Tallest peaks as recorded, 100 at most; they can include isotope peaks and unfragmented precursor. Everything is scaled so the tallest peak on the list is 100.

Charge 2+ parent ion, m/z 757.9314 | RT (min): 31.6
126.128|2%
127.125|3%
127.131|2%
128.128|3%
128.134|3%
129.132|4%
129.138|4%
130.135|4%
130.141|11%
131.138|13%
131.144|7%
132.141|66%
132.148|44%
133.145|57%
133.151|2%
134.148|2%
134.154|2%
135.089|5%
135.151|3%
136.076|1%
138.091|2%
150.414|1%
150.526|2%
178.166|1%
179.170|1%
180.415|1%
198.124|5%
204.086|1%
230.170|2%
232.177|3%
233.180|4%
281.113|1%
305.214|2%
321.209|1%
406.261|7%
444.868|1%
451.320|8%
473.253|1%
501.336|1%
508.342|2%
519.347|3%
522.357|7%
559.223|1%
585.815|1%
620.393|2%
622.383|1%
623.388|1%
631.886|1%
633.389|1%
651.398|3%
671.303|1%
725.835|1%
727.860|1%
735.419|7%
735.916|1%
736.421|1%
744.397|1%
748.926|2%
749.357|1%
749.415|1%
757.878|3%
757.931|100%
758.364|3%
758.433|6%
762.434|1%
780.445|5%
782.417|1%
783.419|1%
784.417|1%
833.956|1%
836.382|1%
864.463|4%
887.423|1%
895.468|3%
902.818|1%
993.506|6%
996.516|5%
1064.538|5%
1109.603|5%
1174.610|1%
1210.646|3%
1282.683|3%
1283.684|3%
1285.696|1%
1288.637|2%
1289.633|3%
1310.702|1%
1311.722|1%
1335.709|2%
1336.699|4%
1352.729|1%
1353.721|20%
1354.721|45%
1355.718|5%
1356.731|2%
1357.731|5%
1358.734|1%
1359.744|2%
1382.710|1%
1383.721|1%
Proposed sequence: (+304.21)-TLTDEEAK(+304.21) [0.99]
Molecular formula: C53[13C]14H113N11[15N]4O23
Monoisotopic mass: 1513.8485 Da
Matched intensity: 72%
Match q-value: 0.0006
From protein: FRY like transcription coactivator (Fryl, F8VQ05)
Taxon: Mus musculus
Observed mass: 1513.848 Da
Stretches of unproven order: none
What each peak is:
757.931: prec^2
132.141: reporter ion
133.145: reporter ion
132.148: reporter ion
131.138: reporter ion
130.141: reporter ion
451.320: y1
735.419: b4
406.261: b1
131.144: reporter ion
522.357: y2
993.506: b6
758.433: prec^2 M+1
1064.538: b7
780.445: y4
996.516: y6
1109.603: y7
864.463: b5
129.132: reporter ion
130.135: reporter ion
129.138: reporter ion
128.128: reporter ion
519.347: b2
135.151: reporter ion
651.398: y3
127.125: reporter ion
128.134: reporter ion
895.468: y5
305.214: tag ion
134.148: reporter ion
620.393: b3
133.151: reporter ion
748.926: prec-H2O^2
127.131: reporter ion
134.154: reporter ion
126.128: reporter ion
762.434: y4-H2O
501.336: b2-H2O
736.421: b4 M+1
633.389: y3-H2O
749.415: prec-NH3^2

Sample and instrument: In terms of species, the sample is from Mus musculus. Conditions of this sample: extract: streptavidin-enriched biotinylated proteins; fraction: fraction 3. The peptides come from proteins digested with trypsin. The fragmentation method was HCD.